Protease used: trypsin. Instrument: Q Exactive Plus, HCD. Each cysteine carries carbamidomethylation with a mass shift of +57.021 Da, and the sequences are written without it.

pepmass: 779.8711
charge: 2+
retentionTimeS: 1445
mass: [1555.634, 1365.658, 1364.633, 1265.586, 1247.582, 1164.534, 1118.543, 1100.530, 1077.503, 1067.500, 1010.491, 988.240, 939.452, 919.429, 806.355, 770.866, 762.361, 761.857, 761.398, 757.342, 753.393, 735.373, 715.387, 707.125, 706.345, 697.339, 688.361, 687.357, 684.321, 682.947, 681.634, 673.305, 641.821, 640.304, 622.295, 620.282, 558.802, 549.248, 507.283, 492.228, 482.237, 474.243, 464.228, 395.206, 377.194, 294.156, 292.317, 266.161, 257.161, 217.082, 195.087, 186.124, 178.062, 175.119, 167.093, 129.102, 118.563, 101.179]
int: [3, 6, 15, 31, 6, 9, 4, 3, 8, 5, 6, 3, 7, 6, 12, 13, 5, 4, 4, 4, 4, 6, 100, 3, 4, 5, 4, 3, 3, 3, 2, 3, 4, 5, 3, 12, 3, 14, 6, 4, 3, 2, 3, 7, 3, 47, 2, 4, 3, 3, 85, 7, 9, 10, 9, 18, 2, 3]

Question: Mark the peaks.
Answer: 492.228 is y4, 549.248 is y5 +G, 620.282 is y6 +A, 806.355 is y8 +GE, 919.429 is y9 +L, 1077.503 is y11 +GT, 1164.534 is y12 +S, 1265.586 is y13 +T, 1364.633 is y14 +V, 195.087 is b2 +GH, 294.156 is b3 +V, 395.206 is b4 +T, 482.237 is b5 +S, 640.304 is b7 +GT, 753.393 is b8 +L, 377.194 is b8++, 939.452 is b10 +GE, 1010.491 is b11 +A, 1067.500 is b12 +G, 641.821 is b14++ +KS, 706.345 is b15++ +E, 1247.582 is y13-H2O, 464.228 is b5-H2O, 622.295 is b7-H2O, 735.373 is b8-H2O, 697.339 is b15-H2O++, 167.093 is a2, 266.161 is a3, 770.866 is prec-H2O++, 186.124 is GK internal, 217.082 is SE internal, 257.161 is AGK internal

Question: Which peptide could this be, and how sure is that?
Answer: GHVTSGTLGEAGKSEE, probability 99%